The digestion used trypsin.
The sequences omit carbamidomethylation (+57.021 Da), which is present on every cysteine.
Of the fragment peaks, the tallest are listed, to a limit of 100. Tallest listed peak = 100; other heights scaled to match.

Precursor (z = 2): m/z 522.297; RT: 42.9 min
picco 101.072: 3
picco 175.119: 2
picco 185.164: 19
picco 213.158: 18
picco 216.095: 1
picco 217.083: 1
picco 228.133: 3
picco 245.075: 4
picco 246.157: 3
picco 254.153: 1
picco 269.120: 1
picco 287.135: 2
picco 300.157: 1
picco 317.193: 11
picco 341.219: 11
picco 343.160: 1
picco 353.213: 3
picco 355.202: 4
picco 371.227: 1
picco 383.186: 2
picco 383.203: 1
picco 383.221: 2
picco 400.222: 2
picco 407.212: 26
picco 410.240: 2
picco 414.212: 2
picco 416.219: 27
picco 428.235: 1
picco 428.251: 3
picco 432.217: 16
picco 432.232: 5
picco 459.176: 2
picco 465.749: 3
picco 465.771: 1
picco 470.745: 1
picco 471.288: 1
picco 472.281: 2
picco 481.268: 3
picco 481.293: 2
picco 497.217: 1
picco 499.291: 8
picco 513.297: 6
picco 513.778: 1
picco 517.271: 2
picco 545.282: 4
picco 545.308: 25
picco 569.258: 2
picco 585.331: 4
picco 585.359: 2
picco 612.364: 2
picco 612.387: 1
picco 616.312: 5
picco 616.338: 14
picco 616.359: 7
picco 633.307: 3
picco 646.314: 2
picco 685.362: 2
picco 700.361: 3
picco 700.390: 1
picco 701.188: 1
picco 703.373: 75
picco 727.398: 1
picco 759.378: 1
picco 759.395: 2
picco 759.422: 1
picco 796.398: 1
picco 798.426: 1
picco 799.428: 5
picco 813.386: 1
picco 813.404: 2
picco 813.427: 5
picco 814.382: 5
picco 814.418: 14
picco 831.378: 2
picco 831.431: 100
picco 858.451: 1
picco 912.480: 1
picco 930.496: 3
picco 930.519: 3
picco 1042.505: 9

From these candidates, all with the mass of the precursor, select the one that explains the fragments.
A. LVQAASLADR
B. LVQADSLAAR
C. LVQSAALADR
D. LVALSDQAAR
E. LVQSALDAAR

Answer: E
Match counts for b and y ions: 8 for A, 12 for B, 12 for C, 10 for D and 18 for E.

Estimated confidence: 99%
Ion assignments: {"175.12": "y1", "246.16": "y2", "317.19": "y3", "432.22": "y4", "545.31": "y5", "616.34": "y6", "703.37": "y7", "831.43": "y8", "416.22": "y8²⁺", "930.50": "y9", "465.75": "y9²⁺", "213.16": "b2", "341.22": "b3", "428.25": "b4", "499.29": "b5", "612.36": "b6", "727.40": "b7", "798.43": "b8", "414.21": "y4-H2O", "300.16": "y6-NH3²⁺", "685.36": "y7-H2O", "813.43": "y8-H2O", "814.42": "y8-NH3", "407.21": "y8-H2O²⁺", "912.48": "y9-H2O", "410.24": "b4-H2O", "481.27": "b5-H2O", "185.16": "a2", "471.29": "a5", "513.30": "precursor-H2O²⁺", "513.78": "precursor-NH3²⁺", "228.13": "int. VQ", "287.14": "int. QSA", "101.07": "immonium Q"}